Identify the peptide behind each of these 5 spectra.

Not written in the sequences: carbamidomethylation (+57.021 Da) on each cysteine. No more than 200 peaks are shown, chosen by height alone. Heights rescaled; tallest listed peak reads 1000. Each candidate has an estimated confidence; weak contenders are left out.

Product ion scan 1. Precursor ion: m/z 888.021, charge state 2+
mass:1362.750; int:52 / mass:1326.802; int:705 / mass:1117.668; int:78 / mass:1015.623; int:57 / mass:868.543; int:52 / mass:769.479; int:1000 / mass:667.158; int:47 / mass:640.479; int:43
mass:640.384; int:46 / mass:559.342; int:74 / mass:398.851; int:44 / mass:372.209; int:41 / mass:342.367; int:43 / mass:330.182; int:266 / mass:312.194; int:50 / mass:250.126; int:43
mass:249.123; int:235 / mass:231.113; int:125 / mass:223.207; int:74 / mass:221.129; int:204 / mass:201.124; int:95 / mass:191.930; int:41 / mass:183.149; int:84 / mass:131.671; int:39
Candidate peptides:
#1 FTVTPLTFVPIGLLEK, probability 0.90
Mods: none; Formula: C87H139N17O22; From protein: Radical SAM domain protein (NVIE_028400, A0A060HKS1); Measured neutral mass: 1774.027 Da
Annotated peaks: 559.342 [y5+] | 769.479 [y7+] | 868.543 [y8+] | 1015.623 [y9+] | 1326.802 [y12+] | 249.123 [b2+] | 372.209 [y3-NH3+] | 231.113 [b2-H2O+] | 330.182 [b3-H2O+] | 221.129 [a2+] | 201.124 [int TV] | 250.126 [b2+ isotope]

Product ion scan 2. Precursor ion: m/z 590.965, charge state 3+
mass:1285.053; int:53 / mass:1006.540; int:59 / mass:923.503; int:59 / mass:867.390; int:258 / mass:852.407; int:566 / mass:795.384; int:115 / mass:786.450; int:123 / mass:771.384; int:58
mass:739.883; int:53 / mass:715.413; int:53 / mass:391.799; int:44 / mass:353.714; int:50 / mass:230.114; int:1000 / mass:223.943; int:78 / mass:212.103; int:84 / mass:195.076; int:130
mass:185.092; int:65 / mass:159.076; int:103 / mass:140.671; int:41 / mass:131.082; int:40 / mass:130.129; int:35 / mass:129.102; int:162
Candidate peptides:
#1 TQATGELM[Oxidation]HAELLANR, probability 0.90
Mods: oxidation on M8; Formula: C73H123N23O26S; From protein: Putative ferritin, Dps family protein (dps2, A0A060HLA0); Measured neutral mass: 1769.873 Da
Annotated peaks: 715.413 [y6+] | 786.450 [y7+] | 923.503 [y8+] | 771.384 [y14++] | 230.114 [b2+] | 1006.540 [y9-CH4SO+] | 212.103 [b2-H2O+] | 131.082 [int TG-CO] | 159.076 [int TG]

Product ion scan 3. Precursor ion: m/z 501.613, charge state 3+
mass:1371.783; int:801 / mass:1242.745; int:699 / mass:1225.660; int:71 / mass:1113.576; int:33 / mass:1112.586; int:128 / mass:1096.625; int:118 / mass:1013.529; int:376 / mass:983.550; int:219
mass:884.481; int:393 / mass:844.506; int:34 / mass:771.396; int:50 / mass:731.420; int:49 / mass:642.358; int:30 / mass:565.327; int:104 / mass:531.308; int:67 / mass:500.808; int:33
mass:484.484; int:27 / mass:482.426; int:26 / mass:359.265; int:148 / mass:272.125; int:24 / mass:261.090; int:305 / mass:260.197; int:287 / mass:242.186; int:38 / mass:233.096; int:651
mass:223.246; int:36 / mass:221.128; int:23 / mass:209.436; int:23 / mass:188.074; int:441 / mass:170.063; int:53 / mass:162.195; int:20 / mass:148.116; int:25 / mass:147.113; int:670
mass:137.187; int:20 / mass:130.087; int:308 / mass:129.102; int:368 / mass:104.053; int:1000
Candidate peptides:
#1 MEIERLSIGDVLK, probability 0.99
Mods: none; Formula: C65H115N17O21S; From protein: Putative SirA family protein (NVIE_008180, A0A060HIA9); Measured neutral mass: 1501.817 Da
Annotated peaks: 147.113 [y1+] | 260.197 [y2+] | 359.265 [y3+] | 531.308 [y5+] | 731.420 [y7+] | 844.506 [y8+] | 565.327 [y10++] | 1242.745 [y11+] | 1371.783 [y12+] | 261.090 [b2+] | 129.102 [y1-H2O+] | 130.087 [y1-NH3+] | 242.186 [y2-H2O+] | 233.096 [a2+] | 272.125 [int GDV] | 104.053 [imm. M] | 148.116 [y1+ isotope]

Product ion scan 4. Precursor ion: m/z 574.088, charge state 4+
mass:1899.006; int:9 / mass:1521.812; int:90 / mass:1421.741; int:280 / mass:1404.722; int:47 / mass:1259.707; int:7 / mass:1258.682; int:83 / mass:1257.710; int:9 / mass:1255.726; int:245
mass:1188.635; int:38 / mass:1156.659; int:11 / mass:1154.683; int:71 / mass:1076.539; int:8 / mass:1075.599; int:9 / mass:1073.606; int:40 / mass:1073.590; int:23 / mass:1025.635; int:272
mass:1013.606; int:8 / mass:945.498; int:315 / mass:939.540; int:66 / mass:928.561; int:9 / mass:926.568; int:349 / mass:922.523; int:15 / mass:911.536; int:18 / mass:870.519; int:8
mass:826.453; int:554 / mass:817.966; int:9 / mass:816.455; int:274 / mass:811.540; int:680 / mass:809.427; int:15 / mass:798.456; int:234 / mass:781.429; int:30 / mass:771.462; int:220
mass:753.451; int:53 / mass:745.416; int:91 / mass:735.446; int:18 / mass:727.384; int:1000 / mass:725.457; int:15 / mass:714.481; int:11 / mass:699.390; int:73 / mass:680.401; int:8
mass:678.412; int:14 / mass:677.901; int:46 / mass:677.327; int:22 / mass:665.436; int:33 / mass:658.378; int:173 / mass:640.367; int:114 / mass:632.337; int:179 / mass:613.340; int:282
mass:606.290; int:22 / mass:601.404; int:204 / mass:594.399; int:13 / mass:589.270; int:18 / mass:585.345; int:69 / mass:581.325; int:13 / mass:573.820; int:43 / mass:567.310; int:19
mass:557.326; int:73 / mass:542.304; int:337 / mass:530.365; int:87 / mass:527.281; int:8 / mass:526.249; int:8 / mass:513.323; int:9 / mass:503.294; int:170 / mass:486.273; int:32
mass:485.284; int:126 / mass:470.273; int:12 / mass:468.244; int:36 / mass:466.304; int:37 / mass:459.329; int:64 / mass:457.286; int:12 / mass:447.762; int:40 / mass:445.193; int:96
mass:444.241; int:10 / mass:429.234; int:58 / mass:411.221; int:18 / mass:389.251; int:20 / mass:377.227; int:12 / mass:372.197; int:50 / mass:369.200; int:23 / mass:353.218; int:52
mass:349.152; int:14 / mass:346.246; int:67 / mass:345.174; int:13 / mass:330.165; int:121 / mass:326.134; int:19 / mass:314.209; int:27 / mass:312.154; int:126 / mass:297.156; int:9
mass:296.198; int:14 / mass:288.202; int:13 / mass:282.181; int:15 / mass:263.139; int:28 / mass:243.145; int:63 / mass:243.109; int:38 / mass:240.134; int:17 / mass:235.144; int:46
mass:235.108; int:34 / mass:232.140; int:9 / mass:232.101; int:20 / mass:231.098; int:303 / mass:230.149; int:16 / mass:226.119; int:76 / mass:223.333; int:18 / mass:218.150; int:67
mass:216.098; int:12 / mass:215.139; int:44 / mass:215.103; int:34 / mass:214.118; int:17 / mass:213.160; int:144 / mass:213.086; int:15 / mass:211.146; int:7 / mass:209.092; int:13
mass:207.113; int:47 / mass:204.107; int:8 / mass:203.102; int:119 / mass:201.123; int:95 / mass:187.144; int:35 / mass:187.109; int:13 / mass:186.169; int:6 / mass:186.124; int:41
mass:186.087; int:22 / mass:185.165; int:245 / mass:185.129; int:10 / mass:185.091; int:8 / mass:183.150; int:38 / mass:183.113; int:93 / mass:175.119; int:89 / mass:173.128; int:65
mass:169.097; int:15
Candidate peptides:
#1 RASGLGANVIVTEVDPIAALKAK, probability 0.99
Mods: none; Formula: C101H177N29O31; From protein: Adenosylhomocysteinase (ahcY1, A0A060HIF9); Measured neutral mass: 2292.323 Da
Annotated peaks: 218.150 [y2+] | 346.246 [y3+] | 459.329 [y4+] | 530.365 [y5+] | 601.404 [y6+] | 714.481 [y7+] | 811.540 [y8+] | 926.568 [y9+] | 1025.635 [y10+] | 513.323 [y10++] | 1154.683 [y11+] | 1255.726 [y12+] | 677.901 [y13++] | 372.197 [b4+] | 485.284 [b5+] | 243.145 [b5++] | 542.304 [b6+] | 613.340 [b7+] | 727.384 [b8+] | 826.453 [b9+] | 939.540 [b10+] | 470.273 [b10++] | 201.123 [y2-NH3+] | 263.139 [b6-NH3++] | 809.427 [b9-NH3+] | 457.286 [a5+] | 585.345 [a7+] | 699.390 [a8+] | 798.456 [a9+] | 911.536 [a10+] | 183.150 [int PI-CO] | 185.091 [int DP-CO] | 185.129 [int IA] | 185.165 [int VI-CO] | 186.087 [int AN] | 186.124 [int NV-CO] | 187.109 [int VD-CO] | 203.102 [int TE-CO] | 211.146 [int PI] | 213.086 [int DP] | 213.160 [int VI] | 214.118 [int NV] | 215.103 [int VD] | 216.098 [int ASG] | 231.098 [int TE] | 243.109 [int GAN] | 282.181 [int PIA] | 296.198 [int IVT-H2O] | 312.154 [int VDP] | 314.209 [int IVT] | 330.165 [int VTE] | 353.218 [int PIAA] | 429.234 [int VTEV] | 445.193 [int TEVD] | 466.304 [int PIAAL] | 594.399 [int PIAALK] | 186.169 [int VI-CO isotope] | 204.107 [int TE-CO isotope] | 232.101 [int TE isotope]

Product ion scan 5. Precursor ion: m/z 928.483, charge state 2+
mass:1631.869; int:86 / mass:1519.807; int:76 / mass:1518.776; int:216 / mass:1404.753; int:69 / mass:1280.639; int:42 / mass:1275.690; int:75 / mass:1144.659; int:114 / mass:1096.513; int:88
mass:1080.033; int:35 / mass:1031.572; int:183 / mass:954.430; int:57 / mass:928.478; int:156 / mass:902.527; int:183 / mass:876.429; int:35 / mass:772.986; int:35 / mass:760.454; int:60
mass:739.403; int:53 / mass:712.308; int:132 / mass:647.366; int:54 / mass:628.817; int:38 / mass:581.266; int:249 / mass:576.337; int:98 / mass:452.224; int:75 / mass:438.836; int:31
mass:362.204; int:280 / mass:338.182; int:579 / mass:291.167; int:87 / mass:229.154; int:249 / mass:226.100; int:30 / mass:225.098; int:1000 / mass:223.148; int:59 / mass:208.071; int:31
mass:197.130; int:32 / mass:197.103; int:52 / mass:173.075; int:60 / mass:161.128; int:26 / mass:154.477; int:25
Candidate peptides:
#1 SHLNEMLEAALATIAGSK, probability 0.99
Mods: none; Formula: C79H134N22O27S; From protein: Mannosyl-3-phosphoglycerate synthase (mngA, A0A060HDM7); Measured neutral mass: 1854.951 Da
Annotated peaks: 291.167 [y3+] | 362.204 [y4+] | 576.337 [y6+] | 647.366 [y7+] | 760.454 [y8+] | 902.527 [y10+] | 1031.572 [y11+] | 1144.659 [y12+] | 1275.690 [y13+] | 1404.753 [y14+] | 1518.776 [y15+] | 1631.869 [y16+] | 225.098 [b2+] | 338.182 [b3+] | 452.224 [b4+] | 581.266 [b5+] | 712.308 [b6+] | 954.430 [b8+] | 1096.513 [b10+] | 1280.639 [b12+] | 197.103 [a2+] | 928.478 [parent++] | 226.100 [b2+ isotope]

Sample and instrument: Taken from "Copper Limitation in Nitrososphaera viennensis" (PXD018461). The specimen is from Nitrososphaera viennensis EN76. Digestion was done with trypsin. The mass spectrometer was Q Exactive Plus. Fragment m/z values are singly charged equivalents where a charge could be assigned, and as recorded otherwise.